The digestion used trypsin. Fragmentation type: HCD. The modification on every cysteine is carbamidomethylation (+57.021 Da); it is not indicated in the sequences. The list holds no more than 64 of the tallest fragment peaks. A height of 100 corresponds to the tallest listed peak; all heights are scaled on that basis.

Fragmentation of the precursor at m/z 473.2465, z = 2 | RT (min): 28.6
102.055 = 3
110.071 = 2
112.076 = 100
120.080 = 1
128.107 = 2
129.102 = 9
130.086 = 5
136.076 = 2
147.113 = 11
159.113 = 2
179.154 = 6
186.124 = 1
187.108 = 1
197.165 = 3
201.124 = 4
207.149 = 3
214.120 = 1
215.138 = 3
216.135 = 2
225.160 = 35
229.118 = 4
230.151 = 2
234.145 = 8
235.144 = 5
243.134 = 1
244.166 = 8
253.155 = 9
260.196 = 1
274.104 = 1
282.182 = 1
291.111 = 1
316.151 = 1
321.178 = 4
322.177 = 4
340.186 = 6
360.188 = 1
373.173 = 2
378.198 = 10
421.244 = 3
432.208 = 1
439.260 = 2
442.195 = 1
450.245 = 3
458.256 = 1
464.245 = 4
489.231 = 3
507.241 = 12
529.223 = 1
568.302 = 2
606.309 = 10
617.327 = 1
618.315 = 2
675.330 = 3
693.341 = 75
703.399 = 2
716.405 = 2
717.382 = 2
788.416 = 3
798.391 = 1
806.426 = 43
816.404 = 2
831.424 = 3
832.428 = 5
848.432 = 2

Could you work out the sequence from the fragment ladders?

The neutral mass of the precursor (m/z 473.2465, 2+) is 944.478 Da.

Beginning at water plus a proton (19.018), read the y ions from the C-terminus:
y1 147.113: +128.095 = K
y2 234.145: +87.032 = S
y3 321.178: +87.033 = S
y4 378.198: +57.020 = G
y5 507.241: +129.043 = E
y6 606.309: +99.068 = V
y7 693.341: +87.032 = S
y8 806.426: +113.085 = L/I
MH+ - last y ion: 139.06 = P with the terminal +42.01

The b series goes from the N-terminus, and its starting value is a proton (1.007):
b(n) 253.155: +252.148 = a gap (residues unknown)
b(n) 340.186: +87.031 = S
b(n) 439.260: +99.074 = V
b(n) 568.302: +129.042 = E

(ac)-PISVEGSSK, calculated mass 944.481 Da, is the peptide that was matched. The mass differences alone cannot distinguish L from I.

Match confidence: 0.99
Fragment ions: {"y1": 147.113, "y2": 234.145, "y3": 321.178, "y4": 378.198, "y5": 507.241, "y6": 606.309, "y7": 693.341, "y8": 806.426, "b2": 253.155, "b3": 340.186, "b4": 439.260, "b5": 568.302, "y1-H2O": 129.102, "y1-NH3": 130.086, "y2-H2O": 216.135, "y4-H2O": 360.188, "y5-H2O": 489.231, "y7-H2O": 675.330, "y8-H2O": 788.416, "b2-H2O": 235.144, "b3-H2O": 322.177, "b4-H2O": 421.244, "a1": 112.076, "a2": 225.160, "parent-H2O++": 464.245, "internal SV-CO": 159.113, "internal SV": 187.108, "internal IS": 201.124, "internal VE": 229.118, "internal EGS": 274.104, "internal SVE": 316.151, "internal SVEG": 373.173, "imm. E": 102.055}